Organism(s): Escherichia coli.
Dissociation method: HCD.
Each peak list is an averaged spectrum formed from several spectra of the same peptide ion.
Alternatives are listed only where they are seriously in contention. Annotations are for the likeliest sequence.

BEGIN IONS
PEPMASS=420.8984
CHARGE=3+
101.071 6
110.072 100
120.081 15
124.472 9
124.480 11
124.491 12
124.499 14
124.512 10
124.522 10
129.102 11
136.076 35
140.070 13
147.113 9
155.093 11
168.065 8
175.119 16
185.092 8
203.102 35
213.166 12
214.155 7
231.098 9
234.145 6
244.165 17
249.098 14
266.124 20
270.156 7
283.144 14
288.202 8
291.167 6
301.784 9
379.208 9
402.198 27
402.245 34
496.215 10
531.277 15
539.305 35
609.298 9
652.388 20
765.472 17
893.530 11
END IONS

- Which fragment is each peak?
    175.119 y(1)
  288.202 y(2)
  402.245 y(3)
  539.305 y(4)
  270.156 y(4)^2+
  652.388 y(5)
  765.472 y(6)
  893.530 y(7)
  231.098 b(2)
  496.215 b(4)
  609.298 b(5)
  203.102 a(2)
  266.124 internal-HQ
  379.208 internal-HQI
  101.071 imm Q
  110.072 imm H

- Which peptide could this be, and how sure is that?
  TEHQILHNLR
How sure: high

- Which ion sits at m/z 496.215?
  The ion b(4) gives the peak at m/z 496.215; it corresponds to the first 4 residues (TEHQ), charge 1+.

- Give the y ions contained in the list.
  y1, y2, y3, y4, y5, y6 and y7.